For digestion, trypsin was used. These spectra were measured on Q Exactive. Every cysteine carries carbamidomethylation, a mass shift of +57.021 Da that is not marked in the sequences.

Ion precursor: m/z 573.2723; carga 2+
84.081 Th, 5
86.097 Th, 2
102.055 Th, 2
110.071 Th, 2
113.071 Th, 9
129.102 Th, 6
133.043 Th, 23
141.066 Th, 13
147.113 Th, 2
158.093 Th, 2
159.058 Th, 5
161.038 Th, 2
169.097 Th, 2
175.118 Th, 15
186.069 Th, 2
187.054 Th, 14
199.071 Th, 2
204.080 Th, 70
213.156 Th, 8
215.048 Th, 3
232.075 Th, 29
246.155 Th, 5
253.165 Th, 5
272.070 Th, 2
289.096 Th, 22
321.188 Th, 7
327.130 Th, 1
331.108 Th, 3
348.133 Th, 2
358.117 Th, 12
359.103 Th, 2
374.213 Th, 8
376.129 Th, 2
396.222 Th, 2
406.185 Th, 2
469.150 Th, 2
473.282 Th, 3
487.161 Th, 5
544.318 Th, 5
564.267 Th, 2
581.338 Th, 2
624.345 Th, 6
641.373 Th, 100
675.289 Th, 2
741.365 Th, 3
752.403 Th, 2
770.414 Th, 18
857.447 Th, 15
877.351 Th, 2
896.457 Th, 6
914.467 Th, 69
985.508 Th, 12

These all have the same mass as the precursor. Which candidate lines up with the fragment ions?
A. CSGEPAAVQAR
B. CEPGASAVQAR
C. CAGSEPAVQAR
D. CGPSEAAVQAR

C. The matched b and y ions number 6 for A, 6 for B, 14 for C and 6 for D.

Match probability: 0.99
Peaks accounted for: 102.055 = imm(E); 133.043 = a1; 158.093 = y1-NH3; 169.097 = internal-PA; 175.118 = y1; 204.080 = a2; 232.075 = b2; 246.155 = y2; 289.096 = b3; 321.188 = y6++; 348.133 = a4; 358.117 = b4-H2O; 374.213 = y3; 376.129 = b4; 396.222 = internal-PAVQ; 473.282 = y4; 487.161 = b5-H2O; 544.318 = y5; 564.267 = p-H2O++; 624.345 = y6-NH3; 641.373 = y6; 752.403 = y7-H2O; 770.414 = y7; 857.447 = y8; 896.457 = y9-H2O; 914.467 = y9; 985.508 = y10